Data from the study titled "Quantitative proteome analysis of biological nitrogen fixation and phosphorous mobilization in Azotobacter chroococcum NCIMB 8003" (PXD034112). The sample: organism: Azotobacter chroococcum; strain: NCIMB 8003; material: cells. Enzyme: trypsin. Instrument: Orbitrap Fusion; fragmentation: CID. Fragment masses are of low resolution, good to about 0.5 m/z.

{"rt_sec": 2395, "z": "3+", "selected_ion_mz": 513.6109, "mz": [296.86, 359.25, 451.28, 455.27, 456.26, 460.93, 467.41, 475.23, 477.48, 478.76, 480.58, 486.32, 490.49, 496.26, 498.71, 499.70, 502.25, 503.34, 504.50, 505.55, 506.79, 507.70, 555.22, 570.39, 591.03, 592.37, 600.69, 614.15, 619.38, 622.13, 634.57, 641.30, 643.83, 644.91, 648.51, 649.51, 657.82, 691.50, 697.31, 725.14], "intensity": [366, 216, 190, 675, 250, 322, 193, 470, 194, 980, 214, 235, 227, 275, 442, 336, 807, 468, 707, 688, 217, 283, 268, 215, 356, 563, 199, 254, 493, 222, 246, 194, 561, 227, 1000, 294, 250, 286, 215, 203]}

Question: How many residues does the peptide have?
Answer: 15 residues in total.

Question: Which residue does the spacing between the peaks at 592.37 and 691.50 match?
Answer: Subtraction gives 99.13, which matches the residue mass of valine (V) (99.07).

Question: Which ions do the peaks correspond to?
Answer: 455.27 = y5, 592.37 = y6 +H, 296.86 = y6^2, 691.50 = y7 +V, 498.71 = y10^2 +SFA, 555.22 = y11^2 +L, 591.03 = y12^2 +A, 359.25 = b3 +DKD, 648.51 = y13^2 or b13^2, 507.70 = parent-H2O^3, 456.26 = y5 iso1

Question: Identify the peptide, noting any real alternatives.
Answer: DKDALSFAVHPGGPK - very high, 99%

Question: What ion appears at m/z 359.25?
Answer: The identity of the m/z 359.25 peak is b3: the first 3 residues (DKD), charge 1+.

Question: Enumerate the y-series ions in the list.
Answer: y5, y6, y7, y10, y11 and y12.

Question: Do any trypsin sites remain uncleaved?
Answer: Yes, 1: after K2.

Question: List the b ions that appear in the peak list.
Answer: b3.